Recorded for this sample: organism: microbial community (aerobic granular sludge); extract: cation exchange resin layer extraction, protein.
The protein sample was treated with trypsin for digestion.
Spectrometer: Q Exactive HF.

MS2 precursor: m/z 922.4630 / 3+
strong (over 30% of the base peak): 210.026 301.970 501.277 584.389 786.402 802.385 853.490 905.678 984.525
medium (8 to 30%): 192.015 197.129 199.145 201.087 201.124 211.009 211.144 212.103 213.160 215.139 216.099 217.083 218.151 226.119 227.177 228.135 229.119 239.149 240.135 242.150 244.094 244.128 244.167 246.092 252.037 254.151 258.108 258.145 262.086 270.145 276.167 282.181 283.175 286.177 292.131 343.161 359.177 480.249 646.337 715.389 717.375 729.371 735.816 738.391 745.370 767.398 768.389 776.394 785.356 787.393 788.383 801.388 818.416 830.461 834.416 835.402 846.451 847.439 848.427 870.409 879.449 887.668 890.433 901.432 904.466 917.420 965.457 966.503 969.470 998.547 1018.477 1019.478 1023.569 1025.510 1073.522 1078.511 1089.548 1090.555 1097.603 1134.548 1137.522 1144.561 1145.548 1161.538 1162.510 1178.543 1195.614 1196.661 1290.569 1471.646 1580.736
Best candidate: ATPHINAEMGDFADVVLMPGDPLRAK (highly likely, 90%)
Theoretical neutral mass: 2764.3677 Da | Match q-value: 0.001 | Precursor neutral mass: 2764.367 Da | Order not fixed by the main ion series: A1-P3, H4-E8, G10-D14, P19-D21, L23-R24, A25-K26
Fragment ions:
y2 218.151
y4++ 244.167
y5 584.389
y8 853.490
y9 984.525
y10 1097.603
y11 1196.661
y18++ 966.503
b3 270.145
b8 834.416
b9 965.457
b14++ 735.816
b15++ 785.356
y2-NH3 201.124
a3 242.150
PGDPL internal 480.249